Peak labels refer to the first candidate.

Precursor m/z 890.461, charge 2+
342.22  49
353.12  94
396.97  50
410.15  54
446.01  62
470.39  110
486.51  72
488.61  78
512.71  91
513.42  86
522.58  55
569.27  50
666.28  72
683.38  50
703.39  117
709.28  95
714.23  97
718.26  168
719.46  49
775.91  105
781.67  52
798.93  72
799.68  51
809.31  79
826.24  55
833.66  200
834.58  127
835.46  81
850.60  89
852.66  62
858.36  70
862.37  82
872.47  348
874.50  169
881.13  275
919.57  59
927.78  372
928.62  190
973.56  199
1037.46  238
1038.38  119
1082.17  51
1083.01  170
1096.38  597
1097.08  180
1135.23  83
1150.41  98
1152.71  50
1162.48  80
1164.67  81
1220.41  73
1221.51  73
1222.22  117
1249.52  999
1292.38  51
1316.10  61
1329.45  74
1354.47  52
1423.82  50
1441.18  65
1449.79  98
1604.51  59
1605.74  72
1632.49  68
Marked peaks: y(3) +C[Carbamidomethyl]YK = 470.39, y(4) +V = 569.27, y(9) = 1152.71, y(10) +P = 1249.52, y(12) +SI = 1449.79, b(5)-H2O = 513.42, b(8)-H2O = 852.66
Matches:
- VAC[Carbamidomethyl]SIPLEIVEVC[Carbamidomethyl]YK (confidence 90%)
Formula: C79H130N18O24S2; Calculated monoisotopic mass: 1778.8947 Da; Share of listed intensity explained: 18%; Source protein: Cyclodeaminase/cyclohydrolase family protein (fchA, A0A1F2PCK9); Organism: Acetobacterium wieringae; Order taken from the database: V1-C3, S4-I5, L7-E11, C13-K15

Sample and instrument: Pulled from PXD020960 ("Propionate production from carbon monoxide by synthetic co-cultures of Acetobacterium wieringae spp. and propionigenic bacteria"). The study's record names Acetobacterium wieringae and Anaerotignum neopropionicum DSM 3847. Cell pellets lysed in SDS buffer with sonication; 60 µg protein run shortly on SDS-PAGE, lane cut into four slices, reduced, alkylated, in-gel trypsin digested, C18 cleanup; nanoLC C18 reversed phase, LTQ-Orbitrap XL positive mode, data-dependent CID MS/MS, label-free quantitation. Cleavage enzyme: trypsin. Fragmentation: CID. Fragment masses are of low resolution, good to about 0.5 m/z.